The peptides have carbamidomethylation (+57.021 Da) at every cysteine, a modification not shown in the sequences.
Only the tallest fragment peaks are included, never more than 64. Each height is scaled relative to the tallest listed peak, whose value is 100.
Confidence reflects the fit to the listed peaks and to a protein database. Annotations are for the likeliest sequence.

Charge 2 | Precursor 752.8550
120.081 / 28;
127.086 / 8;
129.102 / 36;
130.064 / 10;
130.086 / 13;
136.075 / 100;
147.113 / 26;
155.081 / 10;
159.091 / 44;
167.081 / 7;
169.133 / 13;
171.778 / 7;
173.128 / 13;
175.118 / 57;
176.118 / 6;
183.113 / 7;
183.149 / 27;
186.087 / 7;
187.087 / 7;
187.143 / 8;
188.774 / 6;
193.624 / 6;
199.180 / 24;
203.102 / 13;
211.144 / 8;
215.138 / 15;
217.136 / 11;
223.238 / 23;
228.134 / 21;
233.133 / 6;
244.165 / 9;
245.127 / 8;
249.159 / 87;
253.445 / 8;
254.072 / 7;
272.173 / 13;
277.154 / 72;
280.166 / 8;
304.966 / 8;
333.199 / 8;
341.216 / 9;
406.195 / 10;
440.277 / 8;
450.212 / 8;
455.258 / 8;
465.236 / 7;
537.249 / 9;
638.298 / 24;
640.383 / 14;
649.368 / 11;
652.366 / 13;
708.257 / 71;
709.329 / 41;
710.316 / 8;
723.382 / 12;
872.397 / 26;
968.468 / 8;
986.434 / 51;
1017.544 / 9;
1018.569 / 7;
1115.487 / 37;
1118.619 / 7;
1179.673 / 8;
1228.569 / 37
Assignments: 175.118 is y1+ +R; 450.212 is y4+ +MGS; 537.249 is y5+ +S; 638.298 is y6+ +T; 709.329 is y7+ +A; 872.397 is y8+ +Y; 986.434 is y9+ +N; 1115.487 is y10+ +E; 1228.569 is y11+ +L; 277.154 is b2+ +IY; 968.468 is b8+; 245.127 is y2-NH3+; 249.159 is a2+; 406.195 is internal YLE; 136.075 is immonium Y
Possible identities:
* IYLENYATSMGSR - 99%
Elemental formula: C65H101N17O22S | Matched intensity: 46% | Cleavages seen: 9 of 12 | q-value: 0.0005 | Measured neutral mass: 1503.695 Da | Order not fixed by the main ion series: I1-Y2, M10-S12

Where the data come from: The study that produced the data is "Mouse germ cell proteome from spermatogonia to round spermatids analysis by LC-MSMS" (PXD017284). Taxonomy: Mus musculus. Conditions of this sample: material: male germ cells; fraction: fraction 5. Proteolysis: trypsin. Fragmentation was carried out by HCD, with Q Exactive HF as the instrument.